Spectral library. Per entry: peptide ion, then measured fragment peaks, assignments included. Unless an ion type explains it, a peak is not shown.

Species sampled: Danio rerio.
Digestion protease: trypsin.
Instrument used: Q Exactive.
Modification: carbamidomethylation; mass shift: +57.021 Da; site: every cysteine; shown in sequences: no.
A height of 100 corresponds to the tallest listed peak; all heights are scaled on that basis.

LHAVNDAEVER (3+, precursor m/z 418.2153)
-----
87.056/24.6 [immonium N]
88.040/29.7 [immonium D]
102.055/56.1 [immonium E]
110.071/51.3 [immonium H]
158.092/18.7 [y1-NH3]
175.119/100.0 [y1]
223.155/15.7 [a2]
251.150/55.1 [b2]
304.160/31.5 [y2]
322.186/36.5 [b3]
403.229/63.3 [y3]
421.254/18.1 [b4]
514.261/21.4 [y4-H2O]
532.272/62.9 [y4]
650.325/30.6 [b6]
-----
P(correct): 99%

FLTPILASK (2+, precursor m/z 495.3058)
-----
70.066/32.1 [immonium P]
74.061/10.9 [immonium T]
84.081/10.0 [immonium K-NH3]
86.097/100.0 [immonium L/I]
120.081/62.3 [immonium F]
129.102/16.1 [y1-H2O]
130.086/4.3 [y1-NH3]
147.113/6.6 [y1]
183.149/4.6 [int. PI-CO]
187.144/4.2 [int. LT-CO]
197.128/3.3 [int. LT-H2O]
201.123/6.2 [y4-NH3++]
211.144/5.4 [int. PI]
215.138/5.2 [int. LT]
233.165/22.8 [a2]
234.145/3.4 [y2]
261.159/9.4 [b2]
305.182/3.9 [y3]
324.227/2.9 [int. PIL]
418.265/5.2 [y4]
628.402/6.9 [y6]
729.449/5.1 [y7]
-----
P(correct): 99%

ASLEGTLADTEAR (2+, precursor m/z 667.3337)
-----
102.055/30.5 [immonium E]
131.082/15.3 [a2]
159.076/29.8 [b2]
173.128/51.1 [int. SL-CO]
175.119/40.1 [y1]
197.128/16.7 [int. TL-H2O]
201.123/44.0 [int. SL]
215.139/38.9 [int. TL]
243.133/34.4 [int. LE]
246.156/42.9 [y2]
254.150/73.3 [b3-H2O]
272.161/15.6 [b3]
476.246/51.1 [y4]
591.274/32.3 [y5]
662.309/80.6 [y6]
775.396/49.4 [y7]
876.440/27.8 [y8]
915.449/16.5 [y9-H2O]
933.463/100.0 [y9]
1044.493/17.8 [y10-H2O]
1062.508/56.6 [y10]
-----
P(correct): 99%